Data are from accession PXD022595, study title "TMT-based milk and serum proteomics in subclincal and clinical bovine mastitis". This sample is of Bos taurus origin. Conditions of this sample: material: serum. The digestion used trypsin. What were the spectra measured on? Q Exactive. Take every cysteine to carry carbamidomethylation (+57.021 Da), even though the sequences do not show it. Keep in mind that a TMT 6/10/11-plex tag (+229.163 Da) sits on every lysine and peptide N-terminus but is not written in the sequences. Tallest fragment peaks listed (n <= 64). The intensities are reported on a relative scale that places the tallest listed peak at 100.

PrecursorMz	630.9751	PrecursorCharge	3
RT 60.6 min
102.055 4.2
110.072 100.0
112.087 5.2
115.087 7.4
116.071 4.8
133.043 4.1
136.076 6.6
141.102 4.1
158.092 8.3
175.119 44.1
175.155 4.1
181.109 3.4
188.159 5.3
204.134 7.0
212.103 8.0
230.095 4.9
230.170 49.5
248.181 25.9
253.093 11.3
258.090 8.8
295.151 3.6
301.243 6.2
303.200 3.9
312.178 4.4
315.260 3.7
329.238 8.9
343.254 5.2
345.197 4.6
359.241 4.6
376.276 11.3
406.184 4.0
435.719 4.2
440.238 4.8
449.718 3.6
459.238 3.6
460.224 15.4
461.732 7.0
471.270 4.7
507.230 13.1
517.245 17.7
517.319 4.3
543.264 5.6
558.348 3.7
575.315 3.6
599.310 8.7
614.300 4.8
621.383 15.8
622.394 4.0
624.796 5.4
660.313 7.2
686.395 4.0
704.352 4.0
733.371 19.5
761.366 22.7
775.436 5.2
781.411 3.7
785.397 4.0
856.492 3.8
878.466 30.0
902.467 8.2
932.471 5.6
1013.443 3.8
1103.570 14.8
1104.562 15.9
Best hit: DDGPFHDPCPVIHR
Assignment confidence: 0.99
Formula: C80[13C]4H124N23[15N]O24S
Precursor error: -0.6 ppm
Share of listed intensity explained: 60%
Cleavages seen: 11 of 13
Measured neutral mass: 1889.903 Da
Order not shown by the fragments: P10-I12
Marked peaks:
mz,ion
110.072,immonium H
230.170,whole tag
175.119,y1
878.466,y7
761.366,b5
733.371,a5
517.245,b3
621.383,y5
460.224,b2
507.230,b7^2+
253.093,internal-HD
258.090,internal-PC
158.092,y1-NH3
112.087,immonium R-NH3
230.095,internal-PC-CO
614.300,b4
345.197,b1
312.178,y2
133.043,immonium C(cam)
781.411,y6
449.718,b6^2+
295.151,y2-NH3
Further peaks fit a co-eluting peptide: VVEESELAR/2 at m/z 630.85, with y3 359.241, y5 575.315, b4 686.395, y6 704.352, b6 902.467, y8 932.471